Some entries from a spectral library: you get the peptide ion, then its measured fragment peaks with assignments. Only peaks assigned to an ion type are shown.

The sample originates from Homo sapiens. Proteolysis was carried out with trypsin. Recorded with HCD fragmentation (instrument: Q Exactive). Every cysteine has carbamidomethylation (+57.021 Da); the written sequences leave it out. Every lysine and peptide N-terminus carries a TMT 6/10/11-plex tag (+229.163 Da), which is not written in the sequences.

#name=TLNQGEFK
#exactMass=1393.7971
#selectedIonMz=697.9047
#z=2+
#Product m/z,height,Ion
230.170,1000,whole tag
303.223,150,a1+
331.218,375,b1+
376.276,308,y1+
416.307,90,a2+
444.301,207,b2+
523.344,309,y2+
530.350,61,a3+
558.345,226,b3+
652.386,63,y3+
658.407,69,a4+
686.404,150,b4+
688.902,63,precursor-H2O++
689.394,144,precursor-NH3++
709.408,305,y4+
743.424,98,b5+
820.437,52,y5-NH3+
837.467,94,y5+
844.471,96,a6+
872.467,197,b6+
951.509,164,y6+
1019.534,54,b7+
1064.593,149,y7+
ID confidence: 99%

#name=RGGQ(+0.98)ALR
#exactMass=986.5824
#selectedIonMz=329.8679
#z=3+
#Product m/z,height,Ion
158.092,301,y1-NH3+
175.119,1000,y1+
193.639,72,b1++
230.170,372,whole tag
271.177,183,y2-NH3+
288.203,556,y2+
315.182,914,b4++
350.700,348,b5++
359.240,556,y3+
426.265,279,b2-NH3+
470.272,79,y4-H2O+
483.288,434,b3-NH3+
488.282,70,y4+
545.305,157,y5+
602.330,296,y6+
612.330,232,b4-NH3+
629.357,90,b4+
ID confidence: 99%